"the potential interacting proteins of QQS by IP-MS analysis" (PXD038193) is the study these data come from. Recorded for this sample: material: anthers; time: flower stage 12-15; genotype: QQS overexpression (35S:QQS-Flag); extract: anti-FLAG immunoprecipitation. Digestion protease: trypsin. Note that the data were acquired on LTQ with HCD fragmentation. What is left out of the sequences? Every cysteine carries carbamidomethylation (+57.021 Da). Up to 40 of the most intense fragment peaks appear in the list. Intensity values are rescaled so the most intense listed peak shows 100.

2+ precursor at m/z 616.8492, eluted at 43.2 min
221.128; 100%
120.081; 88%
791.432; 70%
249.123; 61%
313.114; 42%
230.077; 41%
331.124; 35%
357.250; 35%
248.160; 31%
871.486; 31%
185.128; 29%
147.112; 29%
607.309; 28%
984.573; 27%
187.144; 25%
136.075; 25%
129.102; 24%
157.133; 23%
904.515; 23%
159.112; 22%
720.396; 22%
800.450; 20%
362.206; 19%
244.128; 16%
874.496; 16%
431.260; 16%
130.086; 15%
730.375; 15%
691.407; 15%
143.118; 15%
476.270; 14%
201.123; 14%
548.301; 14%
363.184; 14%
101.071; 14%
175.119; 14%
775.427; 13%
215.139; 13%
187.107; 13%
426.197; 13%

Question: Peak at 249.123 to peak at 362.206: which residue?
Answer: The residue mass of leucine or isoleucine (L/I) is 113.084, which matches the gap of 113.083.

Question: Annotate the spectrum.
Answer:
| m/z | ion |
|---|---|
| 147.112 | y1+ |
| 357.250 | y3+ |
| 800.450 | y7+ |
| 871.486 | y8+ |
| 984.573 | y9+ |
| 249.123 | b2+ |
| 362.206 | b3+ |
| 129.102 | y1-H2O+ |
| 130.086 | y1-NH3+ |
| 221.128 | a2+ |
| 101.071 | Imm-Q |
| 120.081 | Imm-F |

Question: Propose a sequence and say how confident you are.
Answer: TFLALQSDPLK (0.99)
Likely interfering peptide: DNTIAIMLDTK (2+), giving b2+ 230.077, y2+ 248.160, b3+ 331.124, y3+ 363.184, y4+ 476.270, y5+ 607.309, y6+ 720.396, y7+ 791.432, y8+ 904.515